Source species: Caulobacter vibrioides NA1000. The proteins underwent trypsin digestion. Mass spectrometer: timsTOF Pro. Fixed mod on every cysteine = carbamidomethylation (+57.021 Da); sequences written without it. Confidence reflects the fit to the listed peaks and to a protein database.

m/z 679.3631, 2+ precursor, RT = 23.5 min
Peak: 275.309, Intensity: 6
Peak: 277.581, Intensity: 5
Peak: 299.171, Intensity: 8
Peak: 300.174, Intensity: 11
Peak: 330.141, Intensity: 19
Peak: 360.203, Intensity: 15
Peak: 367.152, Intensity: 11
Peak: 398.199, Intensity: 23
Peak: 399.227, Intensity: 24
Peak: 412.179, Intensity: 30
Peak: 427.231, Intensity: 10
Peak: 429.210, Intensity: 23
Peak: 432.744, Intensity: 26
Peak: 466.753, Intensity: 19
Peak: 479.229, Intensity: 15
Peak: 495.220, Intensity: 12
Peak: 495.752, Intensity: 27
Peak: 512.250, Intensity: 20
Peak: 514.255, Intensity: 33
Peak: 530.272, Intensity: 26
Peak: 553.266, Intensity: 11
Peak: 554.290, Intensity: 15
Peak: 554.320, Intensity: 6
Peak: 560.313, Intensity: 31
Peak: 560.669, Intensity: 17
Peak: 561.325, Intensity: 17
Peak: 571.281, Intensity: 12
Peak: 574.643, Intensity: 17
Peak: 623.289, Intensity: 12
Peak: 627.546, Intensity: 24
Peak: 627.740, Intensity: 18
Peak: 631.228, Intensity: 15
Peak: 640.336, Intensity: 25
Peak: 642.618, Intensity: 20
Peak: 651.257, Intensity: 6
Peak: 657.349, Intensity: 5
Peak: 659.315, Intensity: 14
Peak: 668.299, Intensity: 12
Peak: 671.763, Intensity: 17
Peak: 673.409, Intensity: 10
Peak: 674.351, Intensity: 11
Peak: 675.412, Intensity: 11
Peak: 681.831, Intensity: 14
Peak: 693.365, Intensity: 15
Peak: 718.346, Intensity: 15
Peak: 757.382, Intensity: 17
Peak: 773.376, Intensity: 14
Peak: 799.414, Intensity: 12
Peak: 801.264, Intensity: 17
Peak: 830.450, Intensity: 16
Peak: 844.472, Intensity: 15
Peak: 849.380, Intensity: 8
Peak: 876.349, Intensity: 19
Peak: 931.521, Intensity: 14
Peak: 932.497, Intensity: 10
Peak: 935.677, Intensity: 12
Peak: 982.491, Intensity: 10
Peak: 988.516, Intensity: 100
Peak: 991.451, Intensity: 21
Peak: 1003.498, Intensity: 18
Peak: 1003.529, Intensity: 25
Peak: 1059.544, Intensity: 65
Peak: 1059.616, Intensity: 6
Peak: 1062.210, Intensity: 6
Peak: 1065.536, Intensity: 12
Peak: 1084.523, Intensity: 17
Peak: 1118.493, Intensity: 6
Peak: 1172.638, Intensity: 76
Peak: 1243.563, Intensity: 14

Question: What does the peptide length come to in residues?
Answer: It has 15 residues.

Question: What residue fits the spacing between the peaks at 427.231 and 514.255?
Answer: Measured gap 87.024 versus residue mass 87.032: a match to serine (S).

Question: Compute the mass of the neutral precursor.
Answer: Subtract 1.00728 from the m/z and multiply the result by 2: 1356.712 Da.

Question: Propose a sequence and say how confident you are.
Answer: ANIAGSGNITVAGGR (prob. 99%)

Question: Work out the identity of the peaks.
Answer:
988.516: y11
1172.638: y13
1059.544: y12
514.255: b6
560.313: y6
530.272: y12^2
360.203: y4
844.472: y9
571.281: b7
668.299: b8-17
553.266: b7-18
427.231: b5
673.409: y7
299.171: b3

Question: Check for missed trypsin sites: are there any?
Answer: No, none.

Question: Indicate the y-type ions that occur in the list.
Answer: y4, y6, y7, y9, y11, y12 and y13.

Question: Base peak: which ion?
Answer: The peak at m/z 988.516 is assigned to y11, which represents the last 11 residues (GSGNITVAGGR), charge 1+.

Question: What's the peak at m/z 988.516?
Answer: The peak at m/z 988.516 is the ion y11, which here means the last 11 residues (GSGNITVAGGR), charge 1+.